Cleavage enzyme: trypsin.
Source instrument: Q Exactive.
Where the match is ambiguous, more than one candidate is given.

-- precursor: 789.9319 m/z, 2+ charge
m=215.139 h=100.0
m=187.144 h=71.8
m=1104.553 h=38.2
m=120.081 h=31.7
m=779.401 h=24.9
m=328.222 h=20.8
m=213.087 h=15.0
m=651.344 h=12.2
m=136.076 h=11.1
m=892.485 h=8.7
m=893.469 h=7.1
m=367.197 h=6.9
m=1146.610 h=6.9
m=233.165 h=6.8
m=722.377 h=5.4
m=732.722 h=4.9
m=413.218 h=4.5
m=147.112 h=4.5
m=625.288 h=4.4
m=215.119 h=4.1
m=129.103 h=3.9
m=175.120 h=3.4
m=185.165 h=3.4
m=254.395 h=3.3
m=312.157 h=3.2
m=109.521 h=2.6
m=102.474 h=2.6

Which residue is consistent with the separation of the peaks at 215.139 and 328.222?
Peak-to-peak difference 113.083; matches leucine or isoleucine (L/I), residue mass 113.084.

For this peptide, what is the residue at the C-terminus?
K (lysine).

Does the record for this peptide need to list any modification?
Nope.

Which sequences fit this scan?
TLIFPDLGAGNIGYK
Conf.: confident
Could also be: none found

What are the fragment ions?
[(147.11, "y1"), (367.20, "y3"), (651.34, "y6"), (722.38, "y7"), (779.40, "y8"), (892.49, "y9"), (1104.55, "y11"), (215.14, "b2"), (328.22, "b3"), (129.10, "y1-H2O"), (187.14, "a2"), (213.09, "int PD"), (120.08, "imm. F"), (136.08, "imm. Y")]

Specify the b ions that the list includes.
b2 and b3.